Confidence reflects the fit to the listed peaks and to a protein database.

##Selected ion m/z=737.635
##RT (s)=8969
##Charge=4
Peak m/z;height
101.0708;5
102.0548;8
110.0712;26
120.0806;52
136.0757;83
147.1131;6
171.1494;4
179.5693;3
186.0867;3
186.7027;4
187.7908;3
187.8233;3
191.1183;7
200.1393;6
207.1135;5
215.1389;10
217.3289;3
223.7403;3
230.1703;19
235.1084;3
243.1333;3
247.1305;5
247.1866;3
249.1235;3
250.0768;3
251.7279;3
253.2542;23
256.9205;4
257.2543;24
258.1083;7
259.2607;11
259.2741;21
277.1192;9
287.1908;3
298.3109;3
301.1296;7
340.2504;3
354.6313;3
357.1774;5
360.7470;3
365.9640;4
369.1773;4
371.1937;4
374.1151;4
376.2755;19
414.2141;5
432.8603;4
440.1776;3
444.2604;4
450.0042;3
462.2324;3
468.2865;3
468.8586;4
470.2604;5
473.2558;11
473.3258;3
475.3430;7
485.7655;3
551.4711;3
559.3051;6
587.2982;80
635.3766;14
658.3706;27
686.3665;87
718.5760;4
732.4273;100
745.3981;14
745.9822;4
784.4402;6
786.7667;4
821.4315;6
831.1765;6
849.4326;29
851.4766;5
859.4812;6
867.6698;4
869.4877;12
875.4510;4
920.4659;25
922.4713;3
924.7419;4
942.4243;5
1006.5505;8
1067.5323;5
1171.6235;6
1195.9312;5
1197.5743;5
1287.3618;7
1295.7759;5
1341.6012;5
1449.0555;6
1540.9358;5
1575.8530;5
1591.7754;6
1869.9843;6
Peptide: [TMT6plex]-GGENVYAFEIEQVIYHHPC[Carbamidomethyl]VK[TMT6plex]
Chance of being right: 99%
Formula: C129[13C]8H205N31[15N]2O37S | Theoretical neutral mass: 2946.5104 Da | Bond coverage: 13 of 20 | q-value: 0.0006 | Source protein: AMP-binding enzyme C-terminal domain-containing protein (MGAL_10B090690, A0A8B6BU03)
Assigned peaks: 101.0708 is immonium Q | 102.0548 is immonium E | 110.0712 is immonium H | 120.0806 is immonium F | 136.0757 is immonium Y | 207.1135 is int(YA-CO) | 215.1389 is int(EI-CO) | 230.1703 is tag ion | 235.1084 is int(YA) | 243.1333 is int(EI) | 249.1235 is int(FE-CO) | 258.1083 is int(EQ) | 277.1192 is int(FE) | 287.1908 is b1 | 301.1296 is int(YH) | 357.1774 is int(EQV) | 371.1937 is int(IEQ) | 376.2755 is y1 | 414.2141 is int(IYH) | 470.2604 is int(IEQV) | 473.2558 is b3 | 475.3430 is y2 | 559.3051 is a4 | 587.2982 is b4 | 635.3766 is y3 | 658.3706 is a5 | 686.3665 is b5 | 732.4273 is y4 | 821.4315 is a6 | 849.4326 is b6 | 869.4877 is y5 | 920.4659 is b7 | 1006.5505 is y6 | 1067.5323 is b8

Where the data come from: The sample was prepared from Mytilus galloprovincialis. Recorded for this sample: run type: fraction series; material: hemocytes; tmt mix: 5 control and 5 Vibrio splendidus infected pools; fraction: high pH fraction 5. The sample was digested using trypsin. The peptides were measured on LTQ Orbitrap Elite.